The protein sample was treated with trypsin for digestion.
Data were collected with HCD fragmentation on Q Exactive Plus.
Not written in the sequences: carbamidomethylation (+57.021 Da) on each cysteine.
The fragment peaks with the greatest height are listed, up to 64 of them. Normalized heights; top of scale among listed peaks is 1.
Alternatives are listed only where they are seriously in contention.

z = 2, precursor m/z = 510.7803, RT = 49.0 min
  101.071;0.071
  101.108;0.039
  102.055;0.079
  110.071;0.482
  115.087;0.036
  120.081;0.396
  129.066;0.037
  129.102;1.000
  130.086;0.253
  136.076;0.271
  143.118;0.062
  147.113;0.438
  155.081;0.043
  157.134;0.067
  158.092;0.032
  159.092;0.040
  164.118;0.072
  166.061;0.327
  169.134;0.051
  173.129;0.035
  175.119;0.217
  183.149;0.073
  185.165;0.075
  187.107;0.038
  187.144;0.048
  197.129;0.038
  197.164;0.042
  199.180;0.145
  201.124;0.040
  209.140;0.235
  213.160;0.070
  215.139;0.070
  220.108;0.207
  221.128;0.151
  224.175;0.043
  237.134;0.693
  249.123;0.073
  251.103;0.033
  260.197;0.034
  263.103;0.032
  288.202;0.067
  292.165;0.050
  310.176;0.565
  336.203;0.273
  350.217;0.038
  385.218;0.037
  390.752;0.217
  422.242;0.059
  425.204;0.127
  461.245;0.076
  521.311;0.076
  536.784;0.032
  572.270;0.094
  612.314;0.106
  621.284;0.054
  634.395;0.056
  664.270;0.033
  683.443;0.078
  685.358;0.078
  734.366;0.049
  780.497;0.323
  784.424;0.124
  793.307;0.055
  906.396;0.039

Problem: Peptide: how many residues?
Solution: Number of residues: 8.

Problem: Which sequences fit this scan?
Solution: VHVIFN(deam)YK
Conf.: 99%
Next best: none in contention

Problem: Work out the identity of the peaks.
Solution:
* 101.108 = immonium K
* 110.071 = immonium H
* 120.081 = immonium F
* 129.102 = y1-H2O
* 130.086 = y1-NH3
* 136.076 = immonium Y
* 147.113 = y1
* 185.165 = internal VI-CO
* 209.140 = a2
* 213.160 = internal VI
* 237.134 = b2
* 263.103 = internal FN(deam)
* 292.165 = y2-H2O
* 310.176 = y2
* 336.203 = b3
* 350.217 = internal HVI
* 425.204 = y3
* 461.245 = y7++
* 572.270 = y4
* 685.358 = y5
* 784.424 = y6

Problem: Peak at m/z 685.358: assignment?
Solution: The ion observed at m/z 685.358 is y5. It represents the last 5 residues (IFNYK), charge 1+.

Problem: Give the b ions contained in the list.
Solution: b2 and b3.

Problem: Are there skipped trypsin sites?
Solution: Missed cleavages: none.